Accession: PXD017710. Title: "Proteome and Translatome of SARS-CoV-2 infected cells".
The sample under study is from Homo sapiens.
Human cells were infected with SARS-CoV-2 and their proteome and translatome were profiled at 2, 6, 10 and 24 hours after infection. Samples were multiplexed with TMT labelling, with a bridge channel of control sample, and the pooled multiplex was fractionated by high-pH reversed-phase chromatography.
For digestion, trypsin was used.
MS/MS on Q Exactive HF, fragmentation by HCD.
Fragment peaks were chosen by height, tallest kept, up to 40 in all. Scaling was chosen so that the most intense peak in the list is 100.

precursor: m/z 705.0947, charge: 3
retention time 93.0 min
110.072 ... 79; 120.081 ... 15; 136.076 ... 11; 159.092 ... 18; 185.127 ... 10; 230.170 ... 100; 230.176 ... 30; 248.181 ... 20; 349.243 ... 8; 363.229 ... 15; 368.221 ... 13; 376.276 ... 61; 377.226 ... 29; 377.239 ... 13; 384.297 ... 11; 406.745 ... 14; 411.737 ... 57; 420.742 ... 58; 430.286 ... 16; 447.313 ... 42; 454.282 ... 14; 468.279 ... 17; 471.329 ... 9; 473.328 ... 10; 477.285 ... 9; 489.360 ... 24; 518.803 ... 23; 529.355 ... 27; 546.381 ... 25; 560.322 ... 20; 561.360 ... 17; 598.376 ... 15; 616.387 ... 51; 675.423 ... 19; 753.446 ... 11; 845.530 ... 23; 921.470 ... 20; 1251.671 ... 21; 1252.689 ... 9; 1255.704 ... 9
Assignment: [+229.1629]-TVVSHSLTTLGLEVAK[+229.1629]
Match confidence: high
Elemental formula: C89[13C]8H167N21[15N]2O28; Calculated monoisotopic mass: 2112.2560 Da; Mass error: +3.0 ppm; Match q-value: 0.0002; Neutral mass: 2112.262 Da; Residues whose order the peaks leave open: T1-V2, T8-L10, G11-L12
Marked peaks: imm. H at 110.07, whole tag at 230.17, b5-H2O++ at 368.22, y1 at 376.28, b5++ at 377.23, b6-H2O++ at 411.74, b6++ at 420.74, b2 at 430.29, y2 at 447.31, b7-H2O++ at 468.28, b7++ at 477.29, b8-H2O++ at 518.80, b3 at 529.36, y3 at 546.38, b4-H2O at 598.38, b4 at 616.39, y4 at 675.42, b5 at 753.45, y6 at 845.53